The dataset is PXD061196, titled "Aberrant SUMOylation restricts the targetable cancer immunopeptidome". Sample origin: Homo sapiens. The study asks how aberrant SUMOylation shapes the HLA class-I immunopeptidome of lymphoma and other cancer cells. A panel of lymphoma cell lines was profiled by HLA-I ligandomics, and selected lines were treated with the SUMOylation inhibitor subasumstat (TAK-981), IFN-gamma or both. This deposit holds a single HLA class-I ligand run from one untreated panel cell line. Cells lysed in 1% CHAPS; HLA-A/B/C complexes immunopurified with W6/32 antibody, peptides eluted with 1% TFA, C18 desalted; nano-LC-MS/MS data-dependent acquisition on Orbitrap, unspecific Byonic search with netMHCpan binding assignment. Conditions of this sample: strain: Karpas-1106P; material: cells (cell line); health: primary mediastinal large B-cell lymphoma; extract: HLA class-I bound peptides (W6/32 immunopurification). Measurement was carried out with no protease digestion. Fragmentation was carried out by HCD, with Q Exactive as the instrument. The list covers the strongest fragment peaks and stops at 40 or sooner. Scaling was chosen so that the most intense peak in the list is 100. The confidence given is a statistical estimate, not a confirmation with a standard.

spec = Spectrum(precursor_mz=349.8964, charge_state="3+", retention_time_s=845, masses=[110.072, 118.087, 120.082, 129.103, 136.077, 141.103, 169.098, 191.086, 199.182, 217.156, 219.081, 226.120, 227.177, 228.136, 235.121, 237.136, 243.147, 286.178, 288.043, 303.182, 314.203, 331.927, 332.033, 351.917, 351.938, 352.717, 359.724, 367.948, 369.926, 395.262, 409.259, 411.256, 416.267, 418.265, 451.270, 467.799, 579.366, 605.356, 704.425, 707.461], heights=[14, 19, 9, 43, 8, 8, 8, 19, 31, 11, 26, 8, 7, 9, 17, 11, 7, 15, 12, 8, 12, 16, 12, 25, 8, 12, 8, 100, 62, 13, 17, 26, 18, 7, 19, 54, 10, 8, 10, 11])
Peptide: LLNKKPHVV (0.99)
PTMs: none
Formula: C49H86N14O11
Theoretical neutral mass: 1046.6600 Da
Error: +7.0 ppm
Matched intensity: 30%
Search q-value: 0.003
From protein: Transcription elongation factor SPT6 (SUPT6H, Q7KZ85)
Precursor neutral mass: 1046.667 Da
Order taken from the database: P6-H7
Interpreted peaks: 110.072 [imm. H], 118.087 [y1], 199.182 [a2], 217.156 [y2], 227.177 [b2], 411.256 [y7++], 416.267 [b7++], 451.270 [y4], 467.799 [y8++], 579.366 [y5], 707.461 [y6]